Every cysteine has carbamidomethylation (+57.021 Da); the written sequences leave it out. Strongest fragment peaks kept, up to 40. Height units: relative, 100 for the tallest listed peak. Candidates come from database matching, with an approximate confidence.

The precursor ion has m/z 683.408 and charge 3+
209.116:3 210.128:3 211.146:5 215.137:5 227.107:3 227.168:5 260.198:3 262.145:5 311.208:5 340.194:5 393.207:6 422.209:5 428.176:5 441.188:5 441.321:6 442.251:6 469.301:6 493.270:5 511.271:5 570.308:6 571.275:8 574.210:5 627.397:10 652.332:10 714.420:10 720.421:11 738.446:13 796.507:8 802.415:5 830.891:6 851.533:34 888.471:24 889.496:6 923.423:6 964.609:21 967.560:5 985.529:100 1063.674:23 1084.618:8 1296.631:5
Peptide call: KLNIPATIIVPSSSPELIR
Reliability: very likely, 90%
Formula: C93H162N24O27 | Share of listed intensity explained: 60% | Cleavages seen: 6 of 18 | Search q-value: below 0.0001 | From protein: L-serine ammonia-lyase (sdsl, A0A060W772) | Organism: Oncorhynchus mykiss | Observed mass: 2047.202 Da
Fragment ions: [(714.420, "y6"), (888.471, "y8"), (985.529, "y9"), (493.270, "y9++"), (1084.618, "y10"), (738.446, "b7"), (851.533, "b8"), (964.609, "b9"), (1063.674, "b10"), (211.146, "internal IP"), (215.137, "internal TI")]

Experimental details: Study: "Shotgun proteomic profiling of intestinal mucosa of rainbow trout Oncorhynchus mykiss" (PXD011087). The biological material was derived from Oncorhynchus mykiss. Experimental condition: material: posterior intestinal mucosa; treatment: Yersinia ruckeri biotype 1 (CSF007-82) bath exposure; time: 3 days post exposure; extract: FASP tryptic digest. Digest: trypsin. MS instrument: TripleTOF 5600.